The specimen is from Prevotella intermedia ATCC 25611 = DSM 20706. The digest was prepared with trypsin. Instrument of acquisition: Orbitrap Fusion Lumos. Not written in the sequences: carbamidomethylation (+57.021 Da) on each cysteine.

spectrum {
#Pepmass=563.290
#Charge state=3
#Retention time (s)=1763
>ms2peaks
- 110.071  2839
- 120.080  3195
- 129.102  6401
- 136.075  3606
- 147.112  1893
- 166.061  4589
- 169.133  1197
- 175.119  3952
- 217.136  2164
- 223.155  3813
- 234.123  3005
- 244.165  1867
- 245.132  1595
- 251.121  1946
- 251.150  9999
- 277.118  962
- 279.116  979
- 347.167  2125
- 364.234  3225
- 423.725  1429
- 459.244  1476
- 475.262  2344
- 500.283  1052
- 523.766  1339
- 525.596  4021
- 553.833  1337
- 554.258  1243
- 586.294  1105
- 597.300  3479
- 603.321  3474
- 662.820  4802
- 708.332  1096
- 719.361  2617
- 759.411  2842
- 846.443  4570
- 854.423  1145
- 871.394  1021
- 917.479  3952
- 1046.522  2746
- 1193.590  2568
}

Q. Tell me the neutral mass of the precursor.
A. 1686.848 Da = 3 × (m/z − 1.00728).

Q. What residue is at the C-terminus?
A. Arginine, symbol R.

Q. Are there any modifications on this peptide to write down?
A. No reportable modification.

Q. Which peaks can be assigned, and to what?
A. 175.119 = y1+ +R | 347.167 = y3+ +GD | 475.262 = y4+ +K | 603.321 = y5+ +Q | 759.411 = y7+ +GV | 846.443 = y8+ +S | 423.725 = y8++ | 917.479 = y9+ +A | 459.244 = y9++ | 1046.522 = y10+ +E | 523.766 = y10++ | 1193.590 = y11+ +F | 597.300 = y11++ | 662.820 = y12++ +M | 719.361 = y13++ +I | 525.596 = y14+++ +H | 251.150 = b2+ +IH | 364.234 = b3+ +I | 586.294 = y5-NH3+ | 223.155 = a2+ | 217.136 = internal IM-CO | 245.132 = internal IM | 251.121 = internal MF-CO | 277.118 = internal FE | 279.116 = internal MF | 110.071 = imm. H | 120.080 = imm. F

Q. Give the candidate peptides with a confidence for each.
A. IHIMFEASGVQKGDR (prob. 99%)